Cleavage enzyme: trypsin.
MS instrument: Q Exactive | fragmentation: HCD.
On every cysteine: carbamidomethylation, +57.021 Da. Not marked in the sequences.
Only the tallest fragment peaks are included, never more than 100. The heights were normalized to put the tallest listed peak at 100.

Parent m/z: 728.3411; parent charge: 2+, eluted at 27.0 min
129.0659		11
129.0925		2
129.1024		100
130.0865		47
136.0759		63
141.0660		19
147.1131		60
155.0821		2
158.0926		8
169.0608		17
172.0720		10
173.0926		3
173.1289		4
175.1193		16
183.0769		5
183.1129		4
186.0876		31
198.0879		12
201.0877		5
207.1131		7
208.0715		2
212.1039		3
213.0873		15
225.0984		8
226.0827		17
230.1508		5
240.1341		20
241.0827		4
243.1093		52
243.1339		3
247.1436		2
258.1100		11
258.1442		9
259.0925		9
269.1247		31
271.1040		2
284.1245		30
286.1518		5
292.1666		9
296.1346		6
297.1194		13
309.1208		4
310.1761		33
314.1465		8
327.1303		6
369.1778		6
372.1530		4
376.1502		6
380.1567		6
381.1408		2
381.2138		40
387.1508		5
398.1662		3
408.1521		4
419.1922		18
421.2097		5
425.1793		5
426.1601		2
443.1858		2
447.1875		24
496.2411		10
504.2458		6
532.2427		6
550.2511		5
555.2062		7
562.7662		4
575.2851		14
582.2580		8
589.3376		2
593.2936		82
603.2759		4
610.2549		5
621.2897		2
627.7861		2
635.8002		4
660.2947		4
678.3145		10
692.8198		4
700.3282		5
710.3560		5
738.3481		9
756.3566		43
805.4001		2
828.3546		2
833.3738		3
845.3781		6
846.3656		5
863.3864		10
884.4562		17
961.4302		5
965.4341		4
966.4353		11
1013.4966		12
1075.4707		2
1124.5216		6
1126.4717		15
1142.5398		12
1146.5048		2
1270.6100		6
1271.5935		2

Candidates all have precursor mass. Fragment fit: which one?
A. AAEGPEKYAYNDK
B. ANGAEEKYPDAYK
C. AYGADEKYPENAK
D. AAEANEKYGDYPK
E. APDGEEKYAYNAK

Answer B: ANGAEEKYPDAYK.

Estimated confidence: very strong
Interpreted peaks: y1 +K (147.1131) | y2 +Y (310.1761) | y3 +A (381.2138) | y4 +D (496.2411) | y5 +P (593.2936) | y6 +Y (756.3566) | y7 +K (884.4562) | y8 +E (1013.4966) | y9 +E (1142.5398) | y11++ +GA (635.8002) | y12++ +N (692.8198) | b2 +AN (186.0876) | b3 +G (243.1093) | b4 +A (314.1465) | b5 +E (443.1858) | b7 +EK (700.3282) | b8 +Y (863.3864) | b10 +PD (1075.4707) | b11 +A (1146.5048) | y1-H2O (129.1024) | y1-NH3 (130.0865) | y2-H2O (292.1666) | y5-H2O (575.2851) | y6-H2O (738.3481) | y9-H2O (1124.5216) | y9-H2O++ (562.7662) | b2-NH3 (169.0608) | b3-H2O (225.0984) | b3-NH3 (226.0827) | b4-H2O (296.1346) | b4-NH3 (297.1194) | b5-H2O (425.1793) | b5-NH3 (426.1601) | b6-NH3 (555.2062) | b8-H2O (845.3781) | b8-NH3 (846.3656) | a2 (158.0926) | a4 (286.1518) | internal GA (129.0659) | internal NG (172.0720) | internal AE-CO (173.0926) | internal AE-H2O (183.0769) | internal AE (201.0877) | internal PD (213.0873) | internal EK-CO (230.1508) | internal EK-H2O (240.1341) | internal EE-H2O (241.0827) | internal GAE (258.1100) | internal EK (258.1442) | internal EE (259.0925) | internal PDA (284.1245) | internal NGAE (372.1530) | internal YPD (376.1502) | internal GAEE (387.1508) | internal EKY (421.2097) | internal YPDA (447.1875) | internal KYPD (504.2458) | internal EEKY (550.2511) | immonium Y (136.0759)